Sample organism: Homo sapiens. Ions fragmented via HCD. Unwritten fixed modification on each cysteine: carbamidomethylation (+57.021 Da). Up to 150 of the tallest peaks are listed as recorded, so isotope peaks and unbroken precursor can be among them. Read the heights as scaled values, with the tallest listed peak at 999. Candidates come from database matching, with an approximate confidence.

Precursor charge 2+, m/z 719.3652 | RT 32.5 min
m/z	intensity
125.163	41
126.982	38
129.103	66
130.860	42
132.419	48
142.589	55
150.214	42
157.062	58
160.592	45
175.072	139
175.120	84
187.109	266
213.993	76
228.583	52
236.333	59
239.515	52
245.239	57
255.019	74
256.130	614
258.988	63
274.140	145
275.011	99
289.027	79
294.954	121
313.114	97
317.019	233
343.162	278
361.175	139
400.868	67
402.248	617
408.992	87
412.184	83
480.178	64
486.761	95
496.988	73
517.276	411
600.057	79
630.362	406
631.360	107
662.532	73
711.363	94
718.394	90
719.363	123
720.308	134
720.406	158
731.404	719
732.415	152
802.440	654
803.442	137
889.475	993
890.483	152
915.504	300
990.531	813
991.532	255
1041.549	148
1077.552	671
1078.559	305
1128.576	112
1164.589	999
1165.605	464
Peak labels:
175.12,y1
402.25,y4
517.28,y5
630.36,y6
731.40,y7
802.44,y8
889.48,y9
990.53,y10
1077.55,y11
1164.59,y12
175.07,b2
274.14,b3
361.18,b4
486.76,y10-H2O^2+
157.06,b2-H2O
256.13,b3-H2O
343.16,b4-H2O
719.36,precursor^2+
187.11,internal SV
631.36,y6 isotope
803.44,y8 isotope
890.48,y9 isotope
991.53,y10 isotope
1078.56,y11 isotope
Peptide call: SSVSSTSATIN[Deamidated]GGLR
Probability: 0.99
Other possibilities: n/a
Modifications: deamidation on N11; Precursor mass error: +3.6 ppm; Share of listed intensity explained: 72%; Bond coverage: 11 of 14; From protein: Villin-like protein (VILL, O15195); Residues: 783-797; Taxon: Homo sapiens; Observed mass: 1436.716 Da; Residues the ladder does not order: G12-L14